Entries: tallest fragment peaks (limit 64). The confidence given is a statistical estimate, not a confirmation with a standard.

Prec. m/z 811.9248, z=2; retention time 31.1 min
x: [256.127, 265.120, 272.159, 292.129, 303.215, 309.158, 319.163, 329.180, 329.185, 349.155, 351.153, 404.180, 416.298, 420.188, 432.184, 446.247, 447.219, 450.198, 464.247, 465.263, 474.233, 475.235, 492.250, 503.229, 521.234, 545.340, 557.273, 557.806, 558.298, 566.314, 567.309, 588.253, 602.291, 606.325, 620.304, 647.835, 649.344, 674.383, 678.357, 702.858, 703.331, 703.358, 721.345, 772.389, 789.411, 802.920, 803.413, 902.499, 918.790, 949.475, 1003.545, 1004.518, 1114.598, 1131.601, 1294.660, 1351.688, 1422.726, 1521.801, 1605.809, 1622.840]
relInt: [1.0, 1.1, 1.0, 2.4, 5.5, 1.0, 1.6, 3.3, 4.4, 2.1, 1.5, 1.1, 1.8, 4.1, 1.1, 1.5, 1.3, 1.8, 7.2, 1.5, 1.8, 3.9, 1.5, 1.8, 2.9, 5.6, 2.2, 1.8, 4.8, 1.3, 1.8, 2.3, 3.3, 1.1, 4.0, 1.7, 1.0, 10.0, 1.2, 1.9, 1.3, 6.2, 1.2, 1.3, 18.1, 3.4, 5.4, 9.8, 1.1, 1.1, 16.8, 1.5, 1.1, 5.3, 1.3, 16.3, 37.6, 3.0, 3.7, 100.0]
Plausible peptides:
1. TVAGYQTLDEELKR | 0.99
Modifications: none; Chemical formula: C70H115N19O25; Monoisotopic mass: 1621.8312 Da; Error: +2.4 ppm; Neutral mass: 1621.835 Da; Cleavage: one end was not made by the enzyme; Residues whose order the peaks leave open: K13-R14
Marked peaks: p 1622.840, y12 1422.726, y6 789.411, y8 1003.545, y11 1351.688, y5 674.383, y7 902.499, a5 464.247, y12-NH3 2+ 703.358, y4 545.340, y2 303.215, p-NH3 2+ 803.413, y9 1131.601, internal-AGYQ 420.188, b6 620.304, p-H2O 2+ 802.920, b6-H2O 602.291, b4 329.180, y13 1521.801, internal-YQ 292.129, y12-H2O 2+ 702.858, b5-H2O 474.233, y3 416.298, internal-GYQT 450.198, y10 2+ 647.835, b5 492.250, y6-NH3 772.389, y10 1294.660, y9 2+ 566.314, b7-H2O 703.331, b7 721.345, b9 949.475, b3 272.159

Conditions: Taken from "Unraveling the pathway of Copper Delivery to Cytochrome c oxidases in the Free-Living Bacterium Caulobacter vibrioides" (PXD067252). Derived from Caulobacter vibrioides NA1000. Sample conditions: strain: NA1000; material: whole cells. The sample was digested using trypsin. MS instrument: timsTOF Pro.